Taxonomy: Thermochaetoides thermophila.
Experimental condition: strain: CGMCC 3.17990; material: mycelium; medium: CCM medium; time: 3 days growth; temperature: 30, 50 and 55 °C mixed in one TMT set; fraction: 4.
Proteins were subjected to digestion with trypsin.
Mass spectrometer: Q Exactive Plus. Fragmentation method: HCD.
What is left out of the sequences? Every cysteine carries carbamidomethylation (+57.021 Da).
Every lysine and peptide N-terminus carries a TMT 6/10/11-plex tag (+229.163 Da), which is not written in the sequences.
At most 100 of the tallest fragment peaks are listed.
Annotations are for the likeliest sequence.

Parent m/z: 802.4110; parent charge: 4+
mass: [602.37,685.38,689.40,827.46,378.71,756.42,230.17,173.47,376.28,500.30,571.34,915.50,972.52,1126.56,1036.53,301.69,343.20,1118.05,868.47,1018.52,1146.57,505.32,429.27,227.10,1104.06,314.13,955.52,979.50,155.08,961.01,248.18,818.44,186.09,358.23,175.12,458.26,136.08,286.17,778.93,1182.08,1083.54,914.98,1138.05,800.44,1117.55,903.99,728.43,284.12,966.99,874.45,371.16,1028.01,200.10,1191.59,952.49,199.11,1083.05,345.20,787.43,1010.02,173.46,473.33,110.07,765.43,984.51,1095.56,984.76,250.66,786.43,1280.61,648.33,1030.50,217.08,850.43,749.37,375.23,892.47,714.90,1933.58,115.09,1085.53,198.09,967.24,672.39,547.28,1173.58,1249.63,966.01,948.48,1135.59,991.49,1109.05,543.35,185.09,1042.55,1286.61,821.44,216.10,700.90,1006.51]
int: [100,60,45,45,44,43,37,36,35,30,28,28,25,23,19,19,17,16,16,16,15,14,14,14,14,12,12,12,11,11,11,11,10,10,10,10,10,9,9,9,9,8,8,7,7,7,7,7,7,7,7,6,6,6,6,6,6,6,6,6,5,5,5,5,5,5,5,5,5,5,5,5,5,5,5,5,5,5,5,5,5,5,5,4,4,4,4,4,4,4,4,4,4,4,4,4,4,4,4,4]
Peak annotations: {"y1 +K": 376.28, "y2 +E": 505.32, "y3 +P": 602.37, "y3++": 301.69, "y4 +S": 689.40, "y4++": 345.20, "y5 +E": 818.44, "y6 +P": 915.50, "y6++": 458.26, "y7 +G": 972.52, "y8 +Y": 1135.59, "y9 +N": 1249.63, "y11++ +KE": 868.47, "y12++ +A": 903.99, "y13++ +N": 961.01, "y14++ +D": 1018.52, "y15++ +E": 1083.05, "y16++ +S": 1126.56, "b1 +Q": 358.23, "b2 +A": 429.27, "b3 +A": 500.30, "b4 +A": 571.34, "b5 +N": 685.38, "b6 +A": 756.42, "b7 +A": 827.46, "b8 +Q": 955.52, "b9 +S": 1042.55, "b11 +ED": 1286.61, "b14++ +NAK": 914.98, "b15++ +E": 979.50, "b16++ +N": 1036.53, "b17++ +Y": 1118.05, "b18++ +G": 1146.57, "y5-H2O": 800.44, "y13-NH3++": 952.49, "y14-NH3++": 1010.02, "y16-H2O++": 1117.55, "y17-NH3++": 1182.08, "b16-NH3++": 1028.01, "b17-H2O++": 1109.05, "b18-NH3++": 1138.05, "a4": 543.35, "a6": 728.43, "internal-GP": 155.08, "internal-SP": 185.09, "internal-AN": 186.09, "internal-QS-H2O": 198.09, "internal-PE-CO": 199.11, "internal-AQ": 200.10, "internal-QS": 216.10, "internal-SE": 217.08, "internal-PE": 227.10, "internal-GPE": 284.12, "internal-PES": 314.13, "internal-GPES": 371.16, "internal-NAKE": 672.39, "imm(Y)": 136.08, "tag ion": 230.17, "y15++ isotope": 1083.54}
Possible peptides:
1) QAAANAAQSEDNAKENYGPESPEK (0.99)
PTMs: only the fixed ones
Calculated mass: 3205.6096 Da
Precursor mass error: +1.6 ppm
Cleavages seen: 23 of 23
Source protein: Probable aspartate--tRNA ligase, cytoplasmic (CTHT_0014660, G0S1S7)
Protein positions: 78-101
Species: Chaetomium thermophilum
Order not shown by the fragments: none